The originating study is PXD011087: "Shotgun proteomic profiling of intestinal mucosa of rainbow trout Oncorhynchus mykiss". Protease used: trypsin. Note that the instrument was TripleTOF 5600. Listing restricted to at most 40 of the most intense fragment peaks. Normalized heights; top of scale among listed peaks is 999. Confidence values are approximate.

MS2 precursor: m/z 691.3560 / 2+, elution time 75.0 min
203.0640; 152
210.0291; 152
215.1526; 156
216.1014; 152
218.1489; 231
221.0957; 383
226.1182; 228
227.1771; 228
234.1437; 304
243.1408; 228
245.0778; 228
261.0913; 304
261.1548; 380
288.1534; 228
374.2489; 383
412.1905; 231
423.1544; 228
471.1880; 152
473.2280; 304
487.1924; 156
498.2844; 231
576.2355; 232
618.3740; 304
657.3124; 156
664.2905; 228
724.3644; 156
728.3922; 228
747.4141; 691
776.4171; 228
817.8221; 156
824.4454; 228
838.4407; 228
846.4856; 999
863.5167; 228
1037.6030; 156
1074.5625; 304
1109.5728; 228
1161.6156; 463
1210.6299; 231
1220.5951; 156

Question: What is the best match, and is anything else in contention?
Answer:
  GYSDIVEMLLNK | high

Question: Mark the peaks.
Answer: 846.4856 y7 | 747.4141 y6 | 1161.6156 y10 | 221.0957 b2 | 374.2489 y3 | 261.1548 y2 | 618.3740 y5 | 423.1544 b4